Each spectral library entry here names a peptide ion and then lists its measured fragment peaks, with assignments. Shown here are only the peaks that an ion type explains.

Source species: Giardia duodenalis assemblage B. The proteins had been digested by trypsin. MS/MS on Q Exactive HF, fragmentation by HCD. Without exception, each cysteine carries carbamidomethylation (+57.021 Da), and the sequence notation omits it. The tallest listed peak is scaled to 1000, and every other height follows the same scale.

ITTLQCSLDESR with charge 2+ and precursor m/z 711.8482
101.071(545) <imm Q>
175.119(431) <y1>
187.144(1000) <a2>
197.129(310) <b2-18>
215.139(562) <b2>
262.151(484) <y2>
298.176(821) <b3-18>
391.193(237) <y3>
506.216(182) <y4>
706.337(393) <y6>
866.366(887) <y7>
977.402(253) <y8-17>
994.424(775) <y8>
1208.558(443) <y10>
Estimated confidence: 99%

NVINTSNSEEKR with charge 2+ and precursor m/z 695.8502
158.091(66) <y1-17>
175.119(347) <y1>
186.124(1000) <a2>
214.118(874) <b2>
216.097(62) <NT internal>
228.133(91) <IN internal>
303.211(125) <y2>
327.202(175) <b3>
524.236(46) <y9-17^2+>
589.296(118) <y10^2+>
648.324(53) <y5>
687.333(46) <p-17^2+>
762.368(87) <y6>
849.404(230) <y7>
950.454(234) <y8>
1064.495(527) <y9>
1177.578(349) <y10>
Estimated confidence: 99%

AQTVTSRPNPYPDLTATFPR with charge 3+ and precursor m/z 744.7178
173.129(52) <TV-28 internal>
175.119(81) <y1>
183.077(196) <b2-17>
200.103(282) <b2>
201.124(47) <TV internal>
212.103(51) <PN internal>
213.087(64) <PD internal>
255.146(39) <y2-17>
272.173(44) <y2>
283.140(108) <b3-18>
301.151(88) <b3>
382.210(58) <b4-18>
509.273(48) <y9^2+>
520.288(46) <y4>
591.325(53) <y5>
692.373(91) <y6>
805.457(151) <y7>
866.446(41) <y15^2+>
916.970(176) <y16^2+>
920.477(78) <y8>
955.495(105) <b9>
966.503(128) <y17^2+>
1017.028(366) <y18^2+>
1017.532(1000) <y9>
1215.600(75) <b11>
1277.642(33) <y11>
1488.739(35) <y13>
Estimated confidence: 99%